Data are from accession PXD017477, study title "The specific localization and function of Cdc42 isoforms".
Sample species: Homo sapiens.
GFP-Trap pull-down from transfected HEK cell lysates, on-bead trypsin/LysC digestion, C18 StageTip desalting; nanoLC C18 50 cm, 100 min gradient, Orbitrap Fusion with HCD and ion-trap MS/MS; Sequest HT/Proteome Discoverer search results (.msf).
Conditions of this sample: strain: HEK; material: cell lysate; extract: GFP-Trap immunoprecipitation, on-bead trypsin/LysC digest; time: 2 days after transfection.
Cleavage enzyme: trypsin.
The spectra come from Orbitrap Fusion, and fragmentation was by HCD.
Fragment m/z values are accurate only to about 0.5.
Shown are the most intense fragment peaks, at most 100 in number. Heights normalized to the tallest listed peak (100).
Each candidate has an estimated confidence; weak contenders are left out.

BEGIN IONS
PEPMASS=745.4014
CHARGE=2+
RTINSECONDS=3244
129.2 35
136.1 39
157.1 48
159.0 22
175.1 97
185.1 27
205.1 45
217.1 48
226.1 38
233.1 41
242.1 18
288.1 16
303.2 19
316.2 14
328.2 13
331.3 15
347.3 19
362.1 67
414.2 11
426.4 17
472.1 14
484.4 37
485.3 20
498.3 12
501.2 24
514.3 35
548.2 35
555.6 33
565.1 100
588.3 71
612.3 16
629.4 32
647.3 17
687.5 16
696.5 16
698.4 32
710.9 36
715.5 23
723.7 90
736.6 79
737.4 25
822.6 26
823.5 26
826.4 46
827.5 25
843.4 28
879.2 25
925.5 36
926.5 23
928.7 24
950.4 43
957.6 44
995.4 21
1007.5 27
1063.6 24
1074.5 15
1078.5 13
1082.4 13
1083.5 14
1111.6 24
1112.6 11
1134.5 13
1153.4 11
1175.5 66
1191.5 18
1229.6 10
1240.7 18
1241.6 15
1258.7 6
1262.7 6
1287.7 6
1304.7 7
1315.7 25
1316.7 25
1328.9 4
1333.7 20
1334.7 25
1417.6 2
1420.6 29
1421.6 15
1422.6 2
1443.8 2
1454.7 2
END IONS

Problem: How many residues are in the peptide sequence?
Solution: 12 residues in total.

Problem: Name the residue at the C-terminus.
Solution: R = arginine.

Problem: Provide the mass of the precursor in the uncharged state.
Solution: 1488.788 Da, which is the difference m/z − 1.00728 multiplied by 2.

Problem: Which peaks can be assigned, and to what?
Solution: 157.1 y1-H2O, 159.0 W immonium, 175.1 y1, 205.1 a2, 233.1 b2, 331.3 y2, 362.1 b3, 426.4 y3-H2O, 472.1 y8 2+, 501.2 y4, 548.2 b4, 565.1 y9 2+, 629.4 y10 2+, 647.3 b5, 715.5 y6, 736.6 prec-H2O 2+, 843.4 y7, 1111.6 y9-NH3, 1112.6 y9-NH3 isotope, 1240.7 y10-NH3, 1241.6 y10-NH3 isotope, 1287.7 a11, 1315.7 b11, 1316.7 b11 isotope

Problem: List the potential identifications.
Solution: TMEWVQTIGLRR
Estimated probability: 99%
Competing matches: n/a

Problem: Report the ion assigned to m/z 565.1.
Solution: Ion y9 2+ is the peak at m/z 565.1: the last 9 residues (WVQTIGLRR), charge 2+.